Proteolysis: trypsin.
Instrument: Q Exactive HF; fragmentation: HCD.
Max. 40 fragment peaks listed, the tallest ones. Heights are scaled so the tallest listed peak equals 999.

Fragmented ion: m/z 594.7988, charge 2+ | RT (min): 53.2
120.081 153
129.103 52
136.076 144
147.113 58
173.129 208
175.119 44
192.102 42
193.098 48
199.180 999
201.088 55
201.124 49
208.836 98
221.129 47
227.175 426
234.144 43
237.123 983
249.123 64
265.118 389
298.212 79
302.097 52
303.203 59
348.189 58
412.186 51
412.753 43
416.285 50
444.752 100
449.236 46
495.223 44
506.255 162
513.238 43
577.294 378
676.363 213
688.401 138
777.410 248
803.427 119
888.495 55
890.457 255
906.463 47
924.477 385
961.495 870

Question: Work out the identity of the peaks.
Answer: 147.113 y1 +K | 234.144 y2 +S | 348.189 y3 +N | 449.236 y4 +T | 506.255 y5 +G | 577.294 y6 +A | 676.363 y7 +V | 777.410 y8 +T | 924.477 y9 +F | 265.118 b2 +TY | 412.186 b3 +F | 513.238 b4 +T | 129.103 y1-H2O | 906.463 y9-H2O | 495.223 b4-H2O | 237.123 a2 | 173.129 internal-TV-CO | 201.124 internal-TV | 221.129 internal-FT-CO | 249.123 internal-FT | 120.081 imm F | 136.076 imm Y

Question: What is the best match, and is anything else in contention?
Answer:
  TYFTVAGTNSK | 99%
Probably mixed in: LIASDGSQLGVK (2+, m/z 594.33): 227.175 b2 | 298.212 b3 | 303.203 y3 | 416.285 y4 | 688.401 y7 | 803.427 y8 | 890.457 y9 | 961.495 y10